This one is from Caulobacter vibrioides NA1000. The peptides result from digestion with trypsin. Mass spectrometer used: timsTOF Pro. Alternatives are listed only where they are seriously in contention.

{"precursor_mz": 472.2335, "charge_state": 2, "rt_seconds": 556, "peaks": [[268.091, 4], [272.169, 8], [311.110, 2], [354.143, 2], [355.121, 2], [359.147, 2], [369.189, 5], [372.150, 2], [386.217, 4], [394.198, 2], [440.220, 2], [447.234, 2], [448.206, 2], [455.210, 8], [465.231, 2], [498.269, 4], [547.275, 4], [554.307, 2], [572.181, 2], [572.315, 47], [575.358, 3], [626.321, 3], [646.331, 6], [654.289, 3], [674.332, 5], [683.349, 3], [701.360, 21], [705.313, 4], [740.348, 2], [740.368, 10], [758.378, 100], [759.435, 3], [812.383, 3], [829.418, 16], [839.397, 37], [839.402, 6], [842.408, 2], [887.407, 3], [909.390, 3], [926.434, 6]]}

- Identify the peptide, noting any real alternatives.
    NAGEVSNPR (almost certain)

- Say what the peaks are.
  758.38 is y7+, 572.32 is y5+, 701.36 is y6+, 829.42 is y8+, 740.37 is y7-H2O+, 272.17 is y2+, 369.19 is y3-NH3+, 386.22 is y3+, 683.35 is y6-H2O+, 812.38 is y8-NH3+, 654.29 is b7-H2O+, 355.12 is b4-NH3+, 372.15 is b4+, 354.14 is b4-H2O+, 554.31 is y5-H2O+

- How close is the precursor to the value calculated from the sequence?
  We calculate m/z 472.2332, so the error is +0.6 ppm.

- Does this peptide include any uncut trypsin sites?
  No site was missed.

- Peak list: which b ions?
  b4.